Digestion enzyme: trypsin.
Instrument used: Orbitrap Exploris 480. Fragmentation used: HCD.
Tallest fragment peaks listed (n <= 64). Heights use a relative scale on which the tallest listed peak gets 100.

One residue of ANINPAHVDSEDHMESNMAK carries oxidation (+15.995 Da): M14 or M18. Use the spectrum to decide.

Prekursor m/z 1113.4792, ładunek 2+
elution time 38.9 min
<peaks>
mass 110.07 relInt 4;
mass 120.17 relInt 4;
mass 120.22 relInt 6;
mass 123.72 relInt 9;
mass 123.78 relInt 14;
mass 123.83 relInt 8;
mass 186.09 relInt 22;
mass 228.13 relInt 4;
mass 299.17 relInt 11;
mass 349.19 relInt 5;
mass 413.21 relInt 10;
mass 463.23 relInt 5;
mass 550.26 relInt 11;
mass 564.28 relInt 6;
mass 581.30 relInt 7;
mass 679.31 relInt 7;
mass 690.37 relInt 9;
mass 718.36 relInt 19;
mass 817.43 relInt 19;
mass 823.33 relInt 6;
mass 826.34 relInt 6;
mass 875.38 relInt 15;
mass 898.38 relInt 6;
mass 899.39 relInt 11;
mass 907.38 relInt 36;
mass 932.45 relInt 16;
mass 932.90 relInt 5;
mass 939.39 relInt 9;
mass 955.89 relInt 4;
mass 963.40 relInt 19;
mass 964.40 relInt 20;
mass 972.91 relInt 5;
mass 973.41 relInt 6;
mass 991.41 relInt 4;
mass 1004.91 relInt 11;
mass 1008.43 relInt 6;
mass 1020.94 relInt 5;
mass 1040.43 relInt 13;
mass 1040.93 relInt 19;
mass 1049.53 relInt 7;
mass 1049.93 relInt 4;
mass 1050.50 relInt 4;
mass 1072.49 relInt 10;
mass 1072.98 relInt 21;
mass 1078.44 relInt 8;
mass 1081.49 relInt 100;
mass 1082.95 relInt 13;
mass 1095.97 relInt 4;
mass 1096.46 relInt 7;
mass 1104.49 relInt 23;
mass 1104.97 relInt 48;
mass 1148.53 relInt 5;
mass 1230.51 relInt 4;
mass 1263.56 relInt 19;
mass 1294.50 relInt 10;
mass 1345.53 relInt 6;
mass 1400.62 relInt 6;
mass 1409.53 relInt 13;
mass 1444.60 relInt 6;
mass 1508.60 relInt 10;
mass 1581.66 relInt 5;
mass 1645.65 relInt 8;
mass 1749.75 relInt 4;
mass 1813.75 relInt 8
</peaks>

It is M14, and not M18, that fits y5 at 550.26, y6 at 679.31 and b17^2+ at 939.39. The site turns out to be M14: ANINPAHVDSEDHM[+15.9949]ESNMAK.

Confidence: 0.99
Fragment annotation: 110.07 immonium H, 186.09 b2, 228.13 internal NI, 299.17 b3, 349.19 y3, 413.21 b4, 463.23 y4, 550.26 y5, 564.28 b6-NH3, 581.30 b6, 679.31 y6, 690.37 a7, 718.36 b7, 817.43 b8, 823.33 y14^2+, 826.34 y7, 875.38 y16-CH4SO^2+, 898.38 y16-H2O^2+, 907.38 y16^2+, 932.45 b9, 939.39 b17^2+, 955.89 y17-NH3^2+, 963.40 y8, 964.40 y17^2+, 1004.91 b18^2+, 1020.94 y18^2+, 1040.43 b19^2+, 1040.93 b19^2+ iso1, 1078.44 y9, 1104.97 precursor-NH3^2+, 1148.53 b11, 1230.51 y11-CH4SO, 1263.56 b12, 1294.50 y11, 1345.53 y12-CH4SO, 1400.62 b13, 1409.53 y12, 1444.60 y13-CH4SO, 1508.60 y13, 1581.66 y14-CH4SO, 1645.65 y14, 1749.75 y16-CH4SO, 1813.75 y16